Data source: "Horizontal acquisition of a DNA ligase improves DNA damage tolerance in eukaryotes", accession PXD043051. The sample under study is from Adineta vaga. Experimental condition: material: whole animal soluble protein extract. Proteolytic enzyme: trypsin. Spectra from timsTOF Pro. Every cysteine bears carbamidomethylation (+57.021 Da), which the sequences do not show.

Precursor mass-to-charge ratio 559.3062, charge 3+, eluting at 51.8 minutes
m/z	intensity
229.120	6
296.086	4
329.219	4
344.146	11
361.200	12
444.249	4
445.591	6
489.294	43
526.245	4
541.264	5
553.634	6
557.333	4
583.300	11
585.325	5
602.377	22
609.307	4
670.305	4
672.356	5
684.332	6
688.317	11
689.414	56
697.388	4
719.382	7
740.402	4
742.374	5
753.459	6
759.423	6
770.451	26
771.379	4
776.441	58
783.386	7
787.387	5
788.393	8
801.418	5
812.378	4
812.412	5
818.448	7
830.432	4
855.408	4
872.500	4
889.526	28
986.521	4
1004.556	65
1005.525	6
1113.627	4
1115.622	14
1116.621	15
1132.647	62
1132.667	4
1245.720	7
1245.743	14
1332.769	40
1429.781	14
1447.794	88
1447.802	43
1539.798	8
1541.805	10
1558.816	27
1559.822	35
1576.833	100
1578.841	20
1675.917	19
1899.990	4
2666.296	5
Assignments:
361.200 → y2 +WR
489.294 → y3 +K
602.377 → y4 +I
689.414 → y5 +S
776.441 → y6 +S
889.526 → y7 +L
1004.556 → y8 +D
1132.647 → y9 +K
1245.720 → y10 +L
1332.769 → y11 +S
1447.794 → y12 +D
1576.833 → y13 +E
229.120 → b2 +VE
344.146 → b3 +D
672.356 → b6 +SLK
787.387 → b7 +D
759.423 → y6-NH3
872.500 → y7-NH3
1115.622 → y9-NH3
1429.781 → y12-H2O
1558.816 → y13-H2O
1559.822 → y13-NH3
526.245 → b5-H2O
553.634 → p-NH3+++
329.219 → SLK internal
444.249 → DSLK internal
1116.621 → y9-NH3 isotope
Top hit: VEDSLKDLSSIKWR (likely) / VEDSIKDLSSIKWR (long shot)
I/L variants: identical fragment masses.
Precursor neutral mass: 1674.897 Da